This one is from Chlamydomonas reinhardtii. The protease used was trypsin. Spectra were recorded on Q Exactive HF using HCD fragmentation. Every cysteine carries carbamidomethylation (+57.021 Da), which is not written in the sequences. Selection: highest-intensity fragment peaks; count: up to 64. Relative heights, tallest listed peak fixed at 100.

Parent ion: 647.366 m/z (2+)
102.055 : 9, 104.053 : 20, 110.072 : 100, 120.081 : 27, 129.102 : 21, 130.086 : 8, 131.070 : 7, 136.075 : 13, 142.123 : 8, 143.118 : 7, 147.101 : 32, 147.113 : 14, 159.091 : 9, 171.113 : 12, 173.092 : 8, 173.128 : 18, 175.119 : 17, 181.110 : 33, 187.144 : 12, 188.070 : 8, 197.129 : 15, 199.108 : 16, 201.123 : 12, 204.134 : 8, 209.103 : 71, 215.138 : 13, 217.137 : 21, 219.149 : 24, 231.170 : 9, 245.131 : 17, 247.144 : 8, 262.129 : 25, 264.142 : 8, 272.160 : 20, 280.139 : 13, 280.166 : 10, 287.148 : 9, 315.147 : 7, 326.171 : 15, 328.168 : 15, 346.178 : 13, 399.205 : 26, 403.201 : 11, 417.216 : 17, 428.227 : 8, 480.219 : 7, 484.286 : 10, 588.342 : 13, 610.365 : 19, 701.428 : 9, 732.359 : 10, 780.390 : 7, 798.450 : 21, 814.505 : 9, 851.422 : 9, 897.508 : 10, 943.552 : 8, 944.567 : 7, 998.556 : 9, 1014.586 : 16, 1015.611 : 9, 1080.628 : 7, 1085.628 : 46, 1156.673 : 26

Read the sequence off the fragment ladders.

Since the precursor at m/z 647.366 has charge 2+, its neutral mass is 1292.717 Da.

y ladder (C-terminus first), start = water + proton (19.018):
y1 175.119: +156.101 = R
y ion 588.342: +413.223 = residues not identified by this step
y ion 701.428: +113.086 = L/I
y ion 814.505: +113.077 = L/I
y ion 943.552: +129.047 = E
y ion 1014.586: +71.034 = A
y ion 1085.628: +71.042 = A
y ion 1156.673: +71.045 = A
Delta mass, final y ion to intact peptide (MH+): 137.05 = H

b series, reading in from the N-terminus, initial value a proton (1.007):
b2 209.103: +208.096 = a mass that would fit A + H
b3 280.139: +71.036 = A
b5 480.219: +200.080 = a mass that would fit A + E

That gives HAAAELL(413.223 Da)R; these steps do not settle the rest. L = Leu or Ile.

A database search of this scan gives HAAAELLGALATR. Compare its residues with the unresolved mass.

GALAT accounts for the 413.223 gap (calc. 413.227).
Peptide mass: 1292.720 Da (calculated).

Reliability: confident
Peak assignments: 102.06 [immonium E], 110.07 [immonium H], 175.12 [y1], 181.11 [a2], 209.10 [b2], 262.13 [b3-H2O], 280.14 [b3], 480.22 [b5], 588.34 [y6], 701.43 [y7], 814.51 [y8], 943.55 [y9], 1014.59 [y10], 1085.63 [y11], 1156.67 [y12]